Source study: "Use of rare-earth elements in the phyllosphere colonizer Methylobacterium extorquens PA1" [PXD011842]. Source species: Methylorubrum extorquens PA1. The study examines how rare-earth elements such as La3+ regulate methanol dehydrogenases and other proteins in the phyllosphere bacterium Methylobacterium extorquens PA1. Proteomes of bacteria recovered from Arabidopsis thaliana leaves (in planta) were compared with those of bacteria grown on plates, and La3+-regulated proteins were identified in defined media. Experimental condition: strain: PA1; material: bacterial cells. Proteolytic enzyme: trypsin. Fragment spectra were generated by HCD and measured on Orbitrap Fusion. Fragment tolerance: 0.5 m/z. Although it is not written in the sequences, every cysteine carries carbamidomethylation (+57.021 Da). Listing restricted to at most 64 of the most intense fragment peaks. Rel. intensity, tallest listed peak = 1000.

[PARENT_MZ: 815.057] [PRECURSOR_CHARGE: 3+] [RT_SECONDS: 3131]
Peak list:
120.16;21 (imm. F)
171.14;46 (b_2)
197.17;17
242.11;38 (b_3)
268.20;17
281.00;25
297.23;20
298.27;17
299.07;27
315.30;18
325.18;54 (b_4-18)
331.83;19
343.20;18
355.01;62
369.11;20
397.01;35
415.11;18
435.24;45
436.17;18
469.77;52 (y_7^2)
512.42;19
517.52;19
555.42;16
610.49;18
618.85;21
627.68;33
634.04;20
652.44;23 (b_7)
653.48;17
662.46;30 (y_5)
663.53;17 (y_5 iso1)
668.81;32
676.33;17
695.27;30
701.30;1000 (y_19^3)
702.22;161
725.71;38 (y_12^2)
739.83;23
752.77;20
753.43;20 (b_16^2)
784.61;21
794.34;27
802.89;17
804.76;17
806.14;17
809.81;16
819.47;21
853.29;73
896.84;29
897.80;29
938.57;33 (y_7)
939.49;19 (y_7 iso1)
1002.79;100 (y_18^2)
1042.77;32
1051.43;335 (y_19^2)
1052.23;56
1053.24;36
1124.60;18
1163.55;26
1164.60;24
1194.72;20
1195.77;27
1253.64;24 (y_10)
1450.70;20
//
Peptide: LGATPPDSPGTPVEADFEAQCKR, 0.99
PTMs: only the fixed ones; Calculated mass: 2442.1485 Da; Share of listed intensity explained: 58%; Order not fixed by the main ion series: L1-G2, P6-D7, S8-T11, P12-V13, E14-D16, F17-E18, A19-R23